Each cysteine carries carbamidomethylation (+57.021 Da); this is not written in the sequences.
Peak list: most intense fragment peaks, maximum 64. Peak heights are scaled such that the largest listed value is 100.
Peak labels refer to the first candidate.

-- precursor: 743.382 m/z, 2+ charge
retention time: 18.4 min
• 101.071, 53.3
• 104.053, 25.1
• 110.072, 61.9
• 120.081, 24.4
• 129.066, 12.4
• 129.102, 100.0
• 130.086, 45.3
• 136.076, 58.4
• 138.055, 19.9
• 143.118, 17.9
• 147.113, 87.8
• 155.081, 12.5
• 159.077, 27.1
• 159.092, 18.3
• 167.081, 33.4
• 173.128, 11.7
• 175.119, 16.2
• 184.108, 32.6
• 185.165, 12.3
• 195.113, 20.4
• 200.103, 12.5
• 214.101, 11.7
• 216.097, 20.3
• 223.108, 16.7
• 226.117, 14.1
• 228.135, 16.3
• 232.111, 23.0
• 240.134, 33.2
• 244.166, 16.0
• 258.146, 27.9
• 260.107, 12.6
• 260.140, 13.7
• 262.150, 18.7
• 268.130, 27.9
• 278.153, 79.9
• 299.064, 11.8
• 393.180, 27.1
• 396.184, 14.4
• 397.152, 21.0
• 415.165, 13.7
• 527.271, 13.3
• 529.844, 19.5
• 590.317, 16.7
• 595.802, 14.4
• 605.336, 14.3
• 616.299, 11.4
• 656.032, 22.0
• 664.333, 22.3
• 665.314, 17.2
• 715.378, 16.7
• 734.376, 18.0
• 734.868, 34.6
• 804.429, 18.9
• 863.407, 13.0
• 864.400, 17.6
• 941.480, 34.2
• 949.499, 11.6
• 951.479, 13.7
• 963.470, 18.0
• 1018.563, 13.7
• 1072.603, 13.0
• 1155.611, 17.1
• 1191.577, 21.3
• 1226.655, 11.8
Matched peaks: [(147.113, "y1 +K"), (278.153, "y2 +M"), (393.180, "y3 +D"), (605.336, "y5 +VI"), (804.429, "y7 +AQ"), (941.480, "y8 +H"), (1155.611, "y10 +TL"), (1226.655, "y11 +A"), (260.107, "b2 +QM"), (129.102, "y1-H2O"), (130.086, "y1-NH3"), (715.378, "y6-H2O"), (415.165, "b4-NH3"), (527.271, "b5-H2O"), (665.314, "b6-NH3"), (863.407, "b8-H2O"), (864.400, "b8-NH3"), (963.470, "b9-NH3"), (1191.577, "b11-NH3"), (595.802, "b11-H2O^2+"), (101.071, "a1"), (232.111, "a2"), (734.376, "parent-H2O^2+"), (734.868, "parent-NH3^2+"), (200.103, "int. AQ"), (228.135, "int. QV"), (104.053, "immonium M"), (110.072, "immonium H")]
Candidates, best first:
  QMATLHAQVIDMK (high, 99%)
Calculated monoisotopic mass: 1484.7480 Da
Intensity explained: 54%
Cleavages seen: 8 of 12
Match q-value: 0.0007
Species: Pteropus alecto
Neutral mass: 1484.749 Da
Order not shown by the fragments: Q1-M2, T4-L5, A7-Q8, V9-I10

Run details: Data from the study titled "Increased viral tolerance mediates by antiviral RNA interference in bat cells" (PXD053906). The sample derives from Pteropus alecto. Sample details: strain: PaKi (bat kidney cell line); material: cell lysate immunoprecipitate; treatment: Sindbis virus (SINV-GFP) infection; dose: MOI 0.5; time: 24 h post infection; extract: IgG control pull-down. Digestion enzyme: trypsin. Instrument: Q Exactive HF; fragmentation: HCD.